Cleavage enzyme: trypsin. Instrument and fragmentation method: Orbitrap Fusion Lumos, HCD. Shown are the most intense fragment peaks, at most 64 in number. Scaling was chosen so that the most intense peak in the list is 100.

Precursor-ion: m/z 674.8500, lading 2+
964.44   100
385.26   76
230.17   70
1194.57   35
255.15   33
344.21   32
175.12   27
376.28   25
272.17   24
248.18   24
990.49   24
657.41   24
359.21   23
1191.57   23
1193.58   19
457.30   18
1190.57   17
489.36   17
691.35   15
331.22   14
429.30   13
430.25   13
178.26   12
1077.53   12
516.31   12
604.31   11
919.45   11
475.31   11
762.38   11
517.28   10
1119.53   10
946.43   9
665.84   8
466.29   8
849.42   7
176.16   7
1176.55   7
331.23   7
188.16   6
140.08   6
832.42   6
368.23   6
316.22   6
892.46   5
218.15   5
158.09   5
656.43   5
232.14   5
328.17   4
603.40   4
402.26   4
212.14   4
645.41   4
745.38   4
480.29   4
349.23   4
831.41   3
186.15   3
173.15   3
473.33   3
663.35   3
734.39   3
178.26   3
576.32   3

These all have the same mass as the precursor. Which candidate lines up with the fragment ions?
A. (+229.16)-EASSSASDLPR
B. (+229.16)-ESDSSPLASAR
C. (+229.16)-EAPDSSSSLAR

It's A: (+229.16)-EASSSASDLPR.

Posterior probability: 0.99
Annotated peaks: 175.12 = y1, 272.17 = y2, 385.26 = y3, 745.38 = y7, 832.42 = y8, 919.45 = y9, 990.49 = y10, 359.21 = b1, 430.25 = b2, 517.28 = b3, 604.31 = b4, 691.35 = b5, 762.38 = b6, 849.42 = b7, 964.44 = b8, 1077.53 = b9, 158.09 = y1-NH3, 255.15 = y2-NH3, 368.23 = y3-NH3, 831.41 = b7-H2O, 946.43 = b8-H2O, 331.22 = a1, 402.26 = a2, 576.32 = a4, 663.35 = a5, 734.39 = a6, 665.84 = precursor-H2O++, 230.17 = whole tag